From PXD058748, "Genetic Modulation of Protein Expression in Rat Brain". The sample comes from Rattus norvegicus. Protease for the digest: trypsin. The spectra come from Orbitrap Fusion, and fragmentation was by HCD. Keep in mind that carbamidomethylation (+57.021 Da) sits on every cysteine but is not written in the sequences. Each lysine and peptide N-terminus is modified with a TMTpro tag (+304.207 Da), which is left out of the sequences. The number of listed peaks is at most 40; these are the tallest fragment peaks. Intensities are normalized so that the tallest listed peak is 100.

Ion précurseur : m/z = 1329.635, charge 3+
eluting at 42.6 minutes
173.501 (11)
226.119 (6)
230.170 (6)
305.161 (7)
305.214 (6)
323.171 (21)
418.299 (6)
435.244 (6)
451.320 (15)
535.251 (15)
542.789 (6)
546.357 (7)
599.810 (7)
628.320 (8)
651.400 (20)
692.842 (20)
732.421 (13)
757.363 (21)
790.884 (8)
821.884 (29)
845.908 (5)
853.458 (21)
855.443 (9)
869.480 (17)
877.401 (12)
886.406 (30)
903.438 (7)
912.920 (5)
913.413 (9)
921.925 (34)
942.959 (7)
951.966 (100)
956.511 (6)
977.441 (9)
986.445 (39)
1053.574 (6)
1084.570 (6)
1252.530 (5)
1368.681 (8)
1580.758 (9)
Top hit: LQGEHSQNGEEEEAEIPPQPDGEESISDAEK
Certainty: firm
Competing matches: n/a
Mods: only the fixed ones | Elemental formula: C154[13C]14H262N40[15N]4O67 | Calculated monoisotopic mass: 3985.8798 Da | Bond coverage: 22 of 30 | Neutral mass: 3985.883 Da | Stretches of unproven order: G3-E4, P18-Q19, P20-D21, G22-E24, S25-I26, S27-D28, A29-E30
Assignments:
451.320 → y1
651.400 → y3
853.458 → y5
1053.574 → y7
1368.681 → y10
1580.758 → y12
790.884 → y12(2+)
903.438 → y14(2+)
951.966 → y15(2+)
418.299 → b1
546.357 → b2
732.421 → b4
869.480 → b5
435.244 → b5(2+)
956.511 → b6
1084.570 → b7
542.789 → b7(2+)
599.810 → b8(2+)
628.320 → b9(2+)
692.842 → b10(2+)
757.363 → b11(2+)
821.884 → b12(2+)
886.406 → b13(2+)
921.925 → b14(2+)
986.445 → b15(2+)
845.908 → y13-18(2+)
942.959 → y15-18(2+)
877.401 → b13-18(2+)
912.920 → b14-18(2+)
913.413 → b14-17(2+)
977.441 → b15-18(2+)
226.119 → internal-PQ
323.171 → internal-PPQ
535.251 → internal-PPQPD
305.214 → intact tag